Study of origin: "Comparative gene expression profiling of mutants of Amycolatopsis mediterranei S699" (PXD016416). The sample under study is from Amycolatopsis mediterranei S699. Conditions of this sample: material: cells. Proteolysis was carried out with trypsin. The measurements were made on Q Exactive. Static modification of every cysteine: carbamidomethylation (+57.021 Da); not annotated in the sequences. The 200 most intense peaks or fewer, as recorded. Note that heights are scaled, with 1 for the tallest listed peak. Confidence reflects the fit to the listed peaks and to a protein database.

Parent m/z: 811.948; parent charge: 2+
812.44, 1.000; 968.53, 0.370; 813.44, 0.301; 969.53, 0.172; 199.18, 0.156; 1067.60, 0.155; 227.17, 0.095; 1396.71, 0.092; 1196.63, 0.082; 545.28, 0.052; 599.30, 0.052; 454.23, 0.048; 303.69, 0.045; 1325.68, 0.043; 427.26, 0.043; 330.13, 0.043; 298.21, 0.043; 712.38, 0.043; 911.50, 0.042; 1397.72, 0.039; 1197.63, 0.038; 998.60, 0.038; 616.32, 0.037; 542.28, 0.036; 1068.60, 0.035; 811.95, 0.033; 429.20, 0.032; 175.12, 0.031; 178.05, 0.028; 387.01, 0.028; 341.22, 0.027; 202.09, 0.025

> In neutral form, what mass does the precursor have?
First m/z − 1.00728, then × 2: 1621.881 Da.

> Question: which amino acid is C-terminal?
Arginine, symbol R.

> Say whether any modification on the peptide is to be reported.
Nope.

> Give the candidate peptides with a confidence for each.
1. LIAEEVGVPVAPWSR (99%)

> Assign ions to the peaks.
  175.12 y1
  545.28 y4
  616.32 y5
  911.50 y8
  968.53 y9
  1067.60 y10
  1196.63 y11
  1325.68 y12
  1396.71 y13
  227.17 b2
  298.21 b3
  427.26 b4
  712.38 b7
  199.18 a2
  330.13 internal-AEE
  429.20 internal-AEEV
  969.53 y9 iso1
  1197.63 y11 iso1
  1397.72 y13 iso1